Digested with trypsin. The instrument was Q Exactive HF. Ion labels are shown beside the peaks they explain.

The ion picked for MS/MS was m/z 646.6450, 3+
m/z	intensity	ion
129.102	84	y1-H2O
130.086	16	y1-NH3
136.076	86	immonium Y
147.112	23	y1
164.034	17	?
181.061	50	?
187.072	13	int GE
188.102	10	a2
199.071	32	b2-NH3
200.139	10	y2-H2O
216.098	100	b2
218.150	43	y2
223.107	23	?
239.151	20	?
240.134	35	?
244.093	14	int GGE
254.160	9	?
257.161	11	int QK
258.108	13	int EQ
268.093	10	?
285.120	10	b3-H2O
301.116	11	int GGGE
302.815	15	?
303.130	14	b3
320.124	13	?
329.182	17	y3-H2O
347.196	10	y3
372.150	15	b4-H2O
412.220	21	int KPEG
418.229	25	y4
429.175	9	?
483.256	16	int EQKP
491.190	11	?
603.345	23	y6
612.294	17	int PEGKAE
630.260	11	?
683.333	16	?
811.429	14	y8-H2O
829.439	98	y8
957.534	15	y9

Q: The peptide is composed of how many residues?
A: 19 residues in total.

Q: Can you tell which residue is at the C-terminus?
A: Lysine (K)

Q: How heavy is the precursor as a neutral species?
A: 1936.913 Da; that is (m/z − 1.00728) times 3.

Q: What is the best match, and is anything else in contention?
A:
1. SQSSYGGGEQKPEGKAEAK (prob. 0.99)

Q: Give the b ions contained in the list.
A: b2 and b3.

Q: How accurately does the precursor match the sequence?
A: The calculated m/z comes out at 646.6448, for an error of +0.3 ppm.

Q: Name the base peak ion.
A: The m/z 216.098 peak is b2, meaning the first 2 residues (SQ), charge 1+.

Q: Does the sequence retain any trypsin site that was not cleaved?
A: The sequence shows 1: after K15.